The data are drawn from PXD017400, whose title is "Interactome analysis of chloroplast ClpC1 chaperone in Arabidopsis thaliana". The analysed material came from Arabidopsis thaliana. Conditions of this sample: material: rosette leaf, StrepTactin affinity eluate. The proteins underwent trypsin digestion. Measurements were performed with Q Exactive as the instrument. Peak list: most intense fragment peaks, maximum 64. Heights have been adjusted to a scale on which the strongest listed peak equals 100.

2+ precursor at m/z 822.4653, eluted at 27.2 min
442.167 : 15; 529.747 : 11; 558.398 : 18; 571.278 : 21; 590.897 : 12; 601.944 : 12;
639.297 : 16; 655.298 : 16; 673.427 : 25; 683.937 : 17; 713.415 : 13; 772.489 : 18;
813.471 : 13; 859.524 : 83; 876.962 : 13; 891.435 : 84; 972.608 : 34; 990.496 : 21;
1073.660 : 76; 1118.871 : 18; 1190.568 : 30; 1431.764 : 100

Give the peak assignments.
558.398 y5 | 571.278 b5 | 655.298 b6-NH3 | 673.427 y6 | 772.489 y7 | 813.471 precursor-H2O^2+ | 859.524 y8 | 972.608 y9 | 1073.660 y10 | 1431.764 y13

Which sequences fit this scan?
IVDNETISVDGKLIK (99%)